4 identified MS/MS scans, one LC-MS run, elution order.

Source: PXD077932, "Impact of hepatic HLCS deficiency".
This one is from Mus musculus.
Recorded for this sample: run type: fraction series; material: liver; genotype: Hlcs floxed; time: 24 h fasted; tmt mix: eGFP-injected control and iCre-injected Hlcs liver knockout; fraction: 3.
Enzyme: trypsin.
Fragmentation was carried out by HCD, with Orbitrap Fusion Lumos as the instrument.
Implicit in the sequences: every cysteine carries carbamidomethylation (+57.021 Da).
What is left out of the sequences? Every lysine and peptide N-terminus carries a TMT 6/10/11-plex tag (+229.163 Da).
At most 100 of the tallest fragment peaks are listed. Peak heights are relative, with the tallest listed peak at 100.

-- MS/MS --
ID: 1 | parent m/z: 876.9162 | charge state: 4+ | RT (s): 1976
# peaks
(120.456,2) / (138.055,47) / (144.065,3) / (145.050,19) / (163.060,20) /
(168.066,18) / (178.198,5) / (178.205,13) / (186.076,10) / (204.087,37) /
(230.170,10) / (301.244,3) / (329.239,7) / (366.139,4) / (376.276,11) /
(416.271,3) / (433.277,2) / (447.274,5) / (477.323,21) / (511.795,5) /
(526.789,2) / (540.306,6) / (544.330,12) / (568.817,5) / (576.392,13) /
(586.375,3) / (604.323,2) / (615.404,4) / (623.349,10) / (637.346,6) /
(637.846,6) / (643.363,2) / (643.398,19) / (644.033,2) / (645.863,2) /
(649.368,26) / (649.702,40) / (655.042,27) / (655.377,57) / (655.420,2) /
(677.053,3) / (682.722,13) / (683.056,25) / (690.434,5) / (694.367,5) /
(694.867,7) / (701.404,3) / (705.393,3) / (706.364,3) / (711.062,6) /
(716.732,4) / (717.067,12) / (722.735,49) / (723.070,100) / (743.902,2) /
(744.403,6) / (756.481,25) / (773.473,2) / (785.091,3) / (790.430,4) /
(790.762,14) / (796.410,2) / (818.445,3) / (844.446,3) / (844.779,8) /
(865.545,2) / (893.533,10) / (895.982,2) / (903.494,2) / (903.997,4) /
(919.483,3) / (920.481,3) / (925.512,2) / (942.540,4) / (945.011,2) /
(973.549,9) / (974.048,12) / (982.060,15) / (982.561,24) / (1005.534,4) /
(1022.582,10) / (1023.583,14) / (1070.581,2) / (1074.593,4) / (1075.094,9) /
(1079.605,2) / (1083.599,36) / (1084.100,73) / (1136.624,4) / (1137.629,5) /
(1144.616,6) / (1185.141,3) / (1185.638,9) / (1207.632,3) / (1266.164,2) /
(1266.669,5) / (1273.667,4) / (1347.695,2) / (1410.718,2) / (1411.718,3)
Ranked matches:
1. VSQVLHEGGHN(HexNAc2Hex7)VTK via the M+1 peak (0.90)
Calculated monoisotopic mass: 3502.6338 Da | Observed mass: 3503.636 Da (M+1 peak)
Peak annotations: 138.055 is HexNAc fragment oxonium, 144.065 is HexNAc fragment oxonium, 168.066 is HexNAc-2H2O oxonium, 186.076 is HexNAc-H2O oxonium, 204.087 is HexNAc oxonium, 230.170 is cleaved tag, 301.244 is a1, 329.239 is b1, 366.139 is HexHexNAc oxonium, 376.276 is y1, 416.271 is b2, 447.274 is b6²⁺, 477.323 is y2, 511.795 is b7²⁺, 526.789 is y8-H2O²⁺, 540.306 is b8²⁺, 544.330 is b3, 568.817 is b9²⁺, 576.392 is y3, 604.323 is y9²⁺, 615.404 is a4, 637.346 is b10²⁺, 637.846 is b10²⁺ isotope, 643.398 is b4, 655.042 is Y0³⁺, 655.377 is Y0³⁺ isotope, 690.434 is y4, 694.367 is b11²⁺, 694.867 is b11²⁺ isotope, 722.735 is Y1³⁺, 723.070 is Y1³⁺ isotope, 743.902 is b12²⁺, 744.403 is b12²⁺ isotope, 756.481 is b5, 790.430 is Y2³⁺, 790.762 is Y2³⁺ isotope, 844.446 is Y3³⁺, 844.779 is Y3³⁺ isotope, 865.545 is a6, 893.533 is b6, 982.060 is Y0²⁺, 982.561 is Y0²⁺ isotope, 1022.582 is b7, 1023.583 is b7 isotope, 1070.581 is y8, 1079.605 is b8, 1083.599 is Y1²⁺, 1084.100 is Y1²⁺ isotope, 1136.624 is b9, 1137.629 is b9 isotope, 1185.141 is Y2²⁺, 1185.638 is Y2²⁺ isotope, 1207.632 is y9, 1266.164 is Y3²⁺, 1266.669 is Y3²⁺ isotope

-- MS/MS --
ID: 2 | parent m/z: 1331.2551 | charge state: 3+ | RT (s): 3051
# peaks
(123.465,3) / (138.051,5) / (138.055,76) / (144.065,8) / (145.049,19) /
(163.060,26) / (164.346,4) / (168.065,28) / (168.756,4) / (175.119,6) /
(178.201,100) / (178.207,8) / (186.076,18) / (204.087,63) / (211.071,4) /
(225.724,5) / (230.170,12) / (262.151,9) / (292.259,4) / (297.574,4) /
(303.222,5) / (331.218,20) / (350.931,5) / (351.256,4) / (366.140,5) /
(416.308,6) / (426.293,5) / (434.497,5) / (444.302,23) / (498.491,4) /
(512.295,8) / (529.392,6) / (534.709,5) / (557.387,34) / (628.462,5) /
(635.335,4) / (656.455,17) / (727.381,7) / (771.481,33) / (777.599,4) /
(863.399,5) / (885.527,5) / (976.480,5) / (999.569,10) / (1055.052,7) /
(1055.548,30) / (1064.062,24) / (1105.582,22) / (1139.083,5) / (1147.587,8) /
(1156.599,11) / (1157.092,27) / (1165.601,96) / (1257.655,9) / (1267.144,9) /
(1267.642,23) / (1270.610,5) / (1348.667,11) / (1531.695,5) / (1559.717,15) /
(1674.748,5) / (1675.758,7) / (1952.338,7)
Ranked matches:
1. TILVDNNTWNNTHISR with an N-glycan of composition HexNAc2Hex9 (+1864.634 Da) (unlocalised) (0.90)
Observed mass: 3990.743 Da
Peak annotations: 138.055 is HexNAc fragment oxonium, 144.065 is HexNAc fragment oxonium, 168.065 is HexNAc-2H2O oxonium, 175.119 is y1, 186.076 is HexNAc-H2O oxonium, 204.087 is HexNAc oxonium, 230.170 is cleaved tag, 262.151 is y2, 303.222 is a1, 331.218 is b1, 366.140 is HexHexNAc oxonium, 416.308 is a2, 426.293 is b2-H2O, 444.302 is b2, 512.295 is y4, 529.392 is a3, 557.387 is b3, 628.462 is a4, 656.455 is b4, 727.381 is y6, 771.481 is b5, 885.527 is b6, 999.569 is b7, 1064.062 is Y0²⁺, 1165.601 is Y1²⁺, 1267.144 is Y2²⁺, 1267.642 is Y2²⁺ isotope

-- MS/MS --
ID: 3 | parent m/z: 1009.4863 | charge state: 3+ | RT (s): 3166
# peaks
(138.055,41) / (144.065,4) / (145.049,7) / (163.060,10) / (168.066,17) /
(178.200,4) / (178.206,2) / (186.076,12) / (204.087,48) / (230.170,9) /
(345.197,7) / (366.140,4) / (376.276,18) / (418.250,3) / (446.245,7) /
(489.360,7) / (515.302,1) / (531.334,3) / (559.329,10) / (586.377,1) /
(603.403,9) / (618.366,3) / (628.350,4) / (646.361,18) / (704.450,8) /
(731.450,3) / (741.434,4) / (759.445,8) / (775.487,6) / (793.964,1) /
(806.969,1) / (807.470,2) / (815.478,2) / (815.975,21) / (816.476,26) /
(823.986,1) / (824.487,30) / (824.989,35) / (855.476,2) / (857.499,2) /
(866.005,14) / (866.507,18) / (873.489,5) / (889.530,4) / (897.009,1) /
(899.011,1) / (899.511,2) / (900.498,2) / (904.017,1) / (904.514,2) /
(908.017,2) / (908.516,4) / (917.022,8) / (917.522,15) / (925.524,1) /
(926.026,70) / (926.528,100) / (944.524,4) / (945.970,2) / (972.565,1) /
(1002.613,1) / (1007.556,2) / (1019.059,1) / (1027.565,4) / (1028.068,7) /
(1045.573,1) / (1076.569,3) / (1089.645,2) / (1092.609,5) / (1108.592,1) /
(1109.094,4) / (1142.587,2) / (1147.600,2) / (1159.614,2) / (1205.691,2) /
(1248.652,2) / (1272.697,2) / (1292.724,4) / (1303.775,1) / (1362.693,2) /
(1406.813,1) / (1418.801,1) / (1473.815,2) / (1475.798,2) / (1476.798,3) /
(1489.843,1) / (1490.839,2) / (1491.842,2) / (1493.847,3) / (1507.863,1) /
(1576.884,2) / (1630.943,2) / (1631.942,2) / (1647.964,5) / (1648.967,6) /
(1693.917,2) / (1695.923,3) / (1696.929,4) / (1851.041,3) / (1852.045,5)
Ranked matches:
1. DTLSIN(HexNAc2Hex6)ATNIK (0.90)
Calculated monoisotopic mass: 3025.4366 Da | Observed mass: 3025.437 Da
Peak annotations: 138.055 is HexNAc fragment oxonium, 144.065 is HexNAc fragment oxonium, 168.066 is HexNAc-2H2O oxonium, 186.076 is HexNAc-H2O oxonium, 204.087 is HexNAc oxonium, 230.170 is cleaved tag, 345.197 is b1, 366.140 is HexHexNAc oxonium, 376.276 is y1, 418.250 is a2, 446.245 is b2, 489.360 is y2, 531.334 is a3, 559.329 is b3, 586.377 is y3-NH3, 603.403 is y3, 618.366 is a4, 628.350 is b4-H2O, 646.361 is b4, 704.450 is y4, 731.450 is a5, 741.434 is b5-H2O, 759.445 is b5, 775.487 is y5, 824.487 is Y0²⁺, 824.989 is Y0²⁺ isotope, 855.476 is b6-H2O, 873.489 is b6, 889.530 is y6, 926.026 is Y1²⁺, 926.528 is Y1²⁺ isotope, 944.524 is b7, 1002.613 is y7, 1027.565 is b8-H2O, 1045.573 is b8, 1089.645 is y8, 1108.592 is Y3²⁺, 1142.587 is b9-NH3, 1159.614 is b9, 1272.697 is b10, 1303.775 is y10, 1647.964 is Y0, 1648.967 is Y0 isotope, 1851.041 is Y1, 1852.045 is Y1 isotope

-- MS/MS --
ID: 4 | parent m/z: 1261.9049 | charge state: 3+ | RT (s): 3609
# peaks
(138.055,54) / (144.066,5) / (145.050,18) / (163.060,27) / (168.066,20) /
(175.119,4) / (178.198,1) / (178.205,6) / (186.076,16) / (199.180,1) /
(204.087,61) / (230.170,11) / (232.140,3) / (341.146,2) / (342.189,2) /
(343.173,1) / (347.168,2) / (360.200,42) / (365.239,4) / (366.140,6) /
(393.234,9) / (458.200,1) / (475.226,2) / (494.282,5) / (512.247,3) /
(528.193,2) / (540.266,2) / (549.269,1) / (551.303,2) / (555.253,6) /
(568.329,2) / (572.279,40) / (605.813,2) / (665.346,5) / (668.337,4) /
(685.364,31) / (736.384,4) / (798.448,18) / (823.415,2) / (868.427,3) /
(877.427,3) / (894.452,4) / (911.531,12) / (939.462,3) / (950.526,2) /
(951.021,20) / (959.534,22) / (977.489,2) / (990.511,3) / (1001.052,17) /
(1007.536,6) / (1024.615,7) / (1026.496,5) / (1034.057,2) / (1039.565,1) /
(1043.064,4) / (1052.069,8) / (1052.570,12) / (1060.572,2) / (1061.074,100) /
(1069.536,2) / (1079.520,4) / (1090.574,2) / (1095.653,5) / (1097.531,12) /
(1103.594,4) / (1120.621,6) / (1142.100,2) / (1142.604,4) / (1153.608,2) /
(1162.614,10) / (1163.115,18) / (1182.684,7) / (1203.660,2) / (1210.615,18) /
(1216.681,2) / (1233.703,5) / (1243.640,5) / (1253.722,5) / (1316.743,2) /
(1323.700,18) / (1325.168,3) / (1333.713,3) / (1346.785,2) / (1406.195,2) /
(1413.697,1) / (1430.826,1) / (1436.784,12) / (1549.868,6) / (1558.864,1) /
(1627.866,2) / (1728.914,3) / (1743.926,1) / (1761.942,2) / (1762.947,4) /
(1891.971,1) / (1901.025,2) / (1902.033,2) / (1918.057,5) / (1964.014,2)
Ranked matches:
1. YTGN(HexNAc2Hex9)ASALLILPDQGR via the M+1 peak (0.90)
Calculated monoisotopic mass: 3781.6864 Da | Observed mass: 3782.693 Da (M+1 peak)
Peak annotations: 138.055 is HexNAc fragment oxonium, 144.066 is HexNAc fragment oxonium, 168.066 is HexNAc-2H2O oxonium, 175.119 is y1, 186.076 is HexNAc-H2O oxonium, 204.087 is HexNAc oxonium, 230.170 is cleaved tag, 232.140 is y2, 341.146 is internal PDQ, 342.189 is y3-H2O, 343.173 is y3-NH3, 360.200 is y3, 365.239 is a1, 366.140 is HexHexNAc oxonium, 393.234 is b1, 458.200 is y4-NH3, 475.226 is y4, 494.282 is b2, 528.193 is Hex2HexNAc oxonium, 551.303 is b3, 555.253 is y5-NH3, 572.279 is y5, 665.346 is b4, 668.337 is y6-NH3, 685.364 is y6, 736.384 is b5, 798.448 is y7, 823.415 is b6, 877.427 is b7-NH3, 894.452 is b7, 911.531 is y8, 959.534 is Y0²⁺, 990.511 is b8-NH3, 1007.536 is b8, 1024.615 is y9, 1061.074 is Y1²⁺, 1095.653 is y10, 1103.594 is b9-NH3, 1120.621 is b9, 1162.614 is Y2²⁺, 1163.115 is Y2²⁺ isotope, 1182.684 is y11, 1216.681 is b10-NH3, 1233.703 is b10, 1243.640 is Y3²⁺, 1253.722 is y12, 1346.785 is b11, 1558.864 is b13, 1918.057 is Y0